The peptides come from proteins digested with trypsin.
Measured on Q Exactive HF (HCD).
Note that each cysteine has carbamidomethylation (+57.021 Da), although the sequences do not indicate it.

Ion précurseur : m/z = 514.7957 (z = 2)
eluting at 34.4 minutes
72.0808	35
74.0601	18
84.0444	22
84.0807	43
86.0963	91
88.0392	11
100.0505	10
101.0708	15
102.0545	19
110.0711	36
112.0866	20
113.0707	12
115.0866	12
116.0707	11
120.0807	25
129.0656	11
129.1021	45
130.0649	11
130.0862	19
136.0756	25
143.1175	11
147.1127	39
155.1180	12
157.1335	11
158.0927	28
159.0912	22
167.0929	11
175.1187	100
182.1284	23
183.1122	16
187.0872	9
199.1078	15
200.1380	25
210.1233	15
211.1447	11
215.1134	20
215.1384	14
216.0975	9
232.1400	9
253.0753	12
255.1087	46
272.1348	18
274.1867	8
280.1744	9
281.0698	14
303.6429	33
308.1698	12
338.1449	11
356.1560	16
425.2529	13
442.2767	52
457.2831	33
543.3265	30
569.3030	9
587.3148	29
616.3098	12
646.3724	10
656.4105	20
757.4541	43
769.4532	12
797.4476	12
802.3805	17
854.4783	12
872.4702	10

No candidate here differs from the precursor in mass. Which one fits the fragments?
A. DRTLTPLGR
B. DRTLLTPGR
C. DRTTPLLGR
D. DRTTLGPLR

A. b and y ions matched: 11 for A, 9 for B, 8 for C and 8 for D.

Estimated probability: 99%
Marked peaks: 74.0601 immonium T | 86.0963 immonium L/I | 88.0392 a1 | 112.0866 immonium R-NH3 | 158.0927 y1-NH3 | 175.1187 y1 | 199.1078 int. TP | 211.1447 int. PL | 215.1134 y2-NH3 | 215.1384 int. TL | 232.1400 y2 | 255.1087 b2-NH3 | 272.1348 b2 | 356.1560 b3-NH3 | 425.2529 y4-NH3 | 442.2767 y4 | 457.2831 y8^2 | 543.3265 y5 | 569.3030 b5-H2O | 587.3148 b5 | 656.4105 y6 | 757.4541 y7 | 769.4532 a7 | 797.4476 b7 | 854.4783 b8